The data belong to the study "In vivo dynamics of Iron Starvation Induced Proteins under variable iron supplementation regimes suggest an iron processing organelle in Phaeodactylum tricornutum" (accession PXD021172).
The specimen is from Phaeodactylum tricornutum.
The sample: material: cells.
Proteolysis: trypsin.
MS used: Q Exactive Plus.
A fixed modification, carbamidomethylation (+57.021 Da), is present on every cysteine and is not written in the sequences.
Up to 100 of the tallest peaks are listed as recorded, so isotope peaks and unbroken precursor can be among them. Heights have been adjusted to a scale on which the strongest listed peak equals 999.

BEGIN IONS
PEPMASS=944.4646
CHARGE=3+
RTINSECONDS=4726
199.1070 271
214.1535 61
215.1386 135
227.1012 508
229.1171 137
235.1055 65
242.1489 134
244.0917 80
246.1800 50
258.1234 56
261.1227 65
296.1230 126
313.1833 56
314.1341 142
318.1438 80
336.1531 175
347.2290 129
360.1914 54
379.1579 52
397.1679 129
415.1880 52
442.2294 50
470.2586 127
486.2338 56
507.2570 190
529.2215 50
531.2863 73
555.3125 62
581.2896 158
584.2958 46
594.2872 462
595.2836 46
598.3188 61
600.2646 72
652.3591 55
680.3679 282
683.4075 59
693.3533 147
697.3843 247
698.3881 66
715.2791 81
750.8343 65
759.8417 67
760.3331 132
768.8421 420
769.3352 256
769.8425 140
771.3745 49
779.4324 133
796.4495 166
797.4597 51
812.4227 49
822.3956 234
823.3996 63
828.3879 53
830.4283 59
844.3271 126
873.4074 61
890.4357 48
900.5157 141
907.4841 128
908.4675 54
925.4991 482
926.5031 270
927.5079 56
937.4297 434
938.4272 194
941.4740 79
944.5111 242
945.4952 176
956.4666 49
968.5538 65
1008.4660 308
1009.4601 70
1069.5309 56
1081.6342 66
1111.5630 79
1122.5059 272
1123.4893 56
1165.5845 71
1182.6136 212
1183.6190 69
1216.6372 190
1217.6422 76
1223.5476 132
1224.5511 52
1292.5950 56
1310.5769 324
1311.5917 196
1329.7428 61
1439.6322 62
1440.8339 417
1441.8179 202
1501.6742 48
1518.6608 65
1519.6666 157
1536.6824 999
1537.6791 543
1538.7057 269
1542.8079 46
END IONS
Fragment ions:
- y2 +VK, 246.1800
- y3 +T, 347.2290
- y4 +C, 507.2570
- y5 +S, 594.2872
- y6 +V, 693.3533
- y7 +E, 822.3956
- y8 +D, 937.4297
- y9 +A, 1008.4660
- y10 +N, 1122.5059
- y11 +T, 1223.5476
- y12 +S, 1310.5769
- y13 +E, 1439.6322
- y14 +P, 1536.6824
- y14(2+), 768.8421
- b2 +QL, 242.1489
- b4 +ID, 470.2586
- b5 +Q, 598.3188
- b6 +V, 697.3843
- b7 +V, 796.4495
- b8 +E, 925.4991
- b9 +W, 1111.5630
- b10 +A, 1182.6136
- y12-H2O, 1292.5950
- y14-H2O, 1518.6608
- y14-NH3, 1519.6666
- y14-H2O(2+), 759.8417
- y14-NH3(2+), 760.3331
- b5-NH3, 581.2896
- b6-NH3, 680.3679
- b7-NH3, 779.4324
- b8-H2O, 907.4841
- b8-NH3, 908.4675
- b10-NH3, 1165.5845
- a2, 214.1535
- internal PE-CO, 199.1070
- internal PE, 227.1012
- internal ID, 229.1171
- internal DQ, 244.0917
- internal WA, 258.1234
- internal PES-H2O, 296.1230
- internal PES, 314.1341
- internal DQVV, 442.2294
- internal VEWA, 486.2338
- internal PESTN, 529.2215
- b6 isotope, 698.3881
- b7 isotope, 797.4597
- y7 isotope, 823.3996
- b8 isotope, 926.5031
- b8 2nd isotope, 927.5079
- y8 isotope, 938.4272
- b10 isotope, 1183.6190
- y11 isotope, 1224.5511
- y12 isotope, 1311.5917
- y14 isotope, 1537.6791
Plausible peptides:
- QLIDQVVEWALPESTNADEVSCTVK [99%]
Modifications: only the fixed ones
Monoisotopic mass: 2830.3695 Da
Precursor mass error: +0.9 ppm
Matched intensity: 69%
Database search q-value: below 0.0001
Protein: Clathrin heavy chain (CHC, B7G4Y3)
Protein positions: 965-989
Organism: Phaeodactylum tricornutum
Observed mass: 2830.372 Da
Order not shown by the fragments: Q1-L2, I3-D4, V24-K25